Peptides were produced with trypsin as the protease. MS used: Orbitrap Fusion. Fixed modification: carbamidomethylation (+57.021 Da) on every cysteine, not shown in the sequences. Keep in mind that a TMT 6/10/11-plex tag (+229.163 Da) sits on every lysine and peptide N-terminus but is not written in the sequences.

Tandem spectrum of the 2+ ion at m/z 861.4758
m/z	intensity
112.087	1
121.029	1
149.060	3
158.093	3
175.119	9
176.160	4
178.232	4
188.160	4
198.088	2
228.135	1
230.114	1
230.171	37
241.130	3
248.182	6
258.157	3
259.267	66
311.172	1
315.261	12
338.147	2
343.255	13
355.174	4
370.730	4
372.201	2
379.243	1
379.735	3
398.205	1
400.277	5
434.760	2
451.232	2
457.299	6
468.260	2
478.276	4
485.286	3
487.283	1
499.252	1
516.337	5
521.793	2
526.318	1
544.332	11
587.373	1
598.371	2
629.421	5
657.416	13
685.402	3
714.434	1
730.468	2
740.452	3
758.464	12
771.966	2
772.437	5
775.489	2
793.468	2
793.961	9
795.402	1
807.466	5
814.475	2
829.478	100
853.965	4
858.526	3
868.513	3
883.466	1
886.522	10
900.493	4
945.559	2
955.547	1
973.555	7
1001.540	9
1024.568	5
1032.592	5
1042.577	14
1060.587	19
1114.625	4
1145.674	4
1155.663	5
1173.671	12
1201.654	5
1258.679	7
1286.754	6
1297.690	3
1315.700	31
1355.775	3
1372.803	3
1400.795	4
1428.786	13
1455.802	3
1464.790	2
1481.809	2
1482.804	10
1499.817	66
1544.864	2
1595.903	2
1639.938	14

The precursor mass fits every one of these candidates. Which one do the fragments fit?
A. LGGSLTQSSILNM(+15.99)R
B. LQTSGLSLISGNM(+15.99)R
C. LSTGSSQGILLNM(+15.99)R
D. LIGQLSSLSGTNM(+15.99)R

Option A.

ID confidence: firm
Explained peaks: 112.09 -> imm. R-NH3; 158.09 -> y1-NH3; 175.12 -> y1; 230.17 -> tag ion; 258.16 -> y2-CH4SO; 315.26 -> a1; 343.26 -> b1; 372.20 -> y3-CH4SO; 400.28 -> b2; 457.30 -> b3; 485.29 -> y4-CH4SO; 516.34 -> a4; 526.32 -> b4-H2O; 544.33 -> b4; 598.37 -> y5-CH4SO; 629.42 -> a5; 657.42 -> b5; 685.40 -> y6-CH4SO; 730.47 -> a6; 740.45 -> b6-H2O; 758.46 -> b6; 772.44 -> y7-CH4SO; 829.48 -> precursor-CH4SO 2+; 858.53 -> a7; 868.51 -> b7-H2O; 886.52 -> b7; 900.49 -> y8-CH4SO; 945.56 -> a8; 955.55 -> b8-H2O; 973.56 -> b8; 1001.54 -> y9-CH4SO; 1032.59 -> a9; 1042.58 -> b9-H2O; 1060.59 -> b9; 1114.63 -> y10-CH4SO; 1145.67 -> a10; 1155.66 -> b10-H2O; 1173.67 -> b10; 1201.65 -> y11-CH4SO; 1258.68 -> y12-CH4SO; 1286.75 -> b11; 1315.70 -> y13-CH4SO; 1372.80 -> a12; 1400.80 -> b12